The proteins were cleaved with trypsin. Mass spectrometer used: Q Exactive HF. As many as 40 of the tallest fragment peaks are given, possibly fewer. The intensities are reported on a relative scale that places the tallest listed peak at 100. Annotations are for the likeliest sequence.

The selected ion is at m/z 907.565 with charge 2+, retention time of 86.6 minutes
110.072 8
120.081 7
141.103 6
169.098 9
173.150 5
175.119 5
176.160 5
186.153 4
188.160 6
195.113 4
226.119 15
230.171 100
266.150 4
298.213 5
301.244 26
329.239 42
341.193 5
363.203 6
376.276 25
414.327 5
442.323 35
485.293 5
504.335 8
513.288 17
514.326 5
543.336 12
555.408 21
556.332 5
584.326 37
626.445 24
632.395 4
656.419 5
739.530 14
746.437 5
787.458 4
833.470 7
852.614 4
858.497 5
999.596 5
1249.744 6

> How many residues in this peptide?
Residue count: 12.

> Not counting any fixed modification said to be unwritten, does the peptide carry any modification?
Yes, this peptide carries a TMT 6/10/11-plex tag on the N-terminus and a TMT 6/10/11-plex tag on K12.

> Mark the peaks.
230.171 → intact tag
298.213 → LIA internal
301.244 → a1
329.239 → b1
376.276 → y1
414.327 → a2
442.323 → b2
504.335 → y2
555.408 → b3
626.445 → b4
632.395 → y3
739.530 → b5
746.437 → y4
833.470 → y5
852.614 → b6

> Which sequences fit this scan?
[TMT6plex]-VLIALLESNQQK[TMT6plex] (99%)
Likely co-fragmented peptide: [TMT6plex]-GPEAPPPALPAGAPPPC[Carbamidomethyl]TAVTSDHLNSLLGNILR [z=4] - y1 175.119, b3 513.288, b4 584.326, y9 999.596, y11 1249.744